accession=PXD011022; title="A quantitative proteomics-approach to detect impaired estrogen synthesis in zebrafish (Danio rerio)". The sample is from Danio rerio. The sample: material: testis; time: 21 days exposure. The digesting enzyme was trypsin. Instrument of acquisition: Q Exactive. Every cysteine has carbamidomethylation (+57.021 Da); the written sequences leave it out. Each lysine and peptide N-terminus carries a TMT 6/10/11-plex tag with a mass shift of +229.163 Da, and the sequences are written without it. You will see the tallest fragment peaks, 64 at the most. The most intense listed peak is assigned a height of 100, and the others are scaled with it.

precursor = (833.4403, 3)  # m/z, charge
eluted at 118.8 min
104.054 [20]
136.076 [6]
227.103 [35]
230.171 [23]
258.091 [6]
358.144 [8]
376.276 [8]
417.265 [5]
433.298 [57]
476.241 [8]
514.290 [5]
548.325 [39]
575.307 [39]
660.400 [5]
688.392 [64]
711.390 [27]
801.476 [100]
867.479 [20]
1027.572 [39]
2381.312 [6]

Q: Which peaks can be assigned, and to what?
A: 376.276 (y1) | 433.298 (y2) | 548.325 (y3) | 711.390 (y4) | 867.479 (y6) | 476.241 (b2) | 575.307 (b3) | 688.392 (b4) | 801.476 (b5) | 1027.572 (b7) | 660.400 (a4) | 227.103 (int PE) | 358.144 (int PEM) | 104.054 (immonium M) | 136.076 (immonium Y) | 230.171 (cleaved tag)

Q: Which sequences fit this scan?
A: DMVILPEMVGSMVGVYN(+0.98)GK
Match confidence: very high
Lower-ranked matches: n/a

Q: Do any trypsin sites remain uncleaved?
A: No.

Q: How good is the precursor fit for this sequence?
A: The expected m/z is 833.4418, making the error -1.8 ppm.

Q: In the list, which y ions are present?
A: y1, y2, y3, y4 and y6.

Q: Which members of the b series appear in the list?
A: b2, b3, b4, b5 and b7.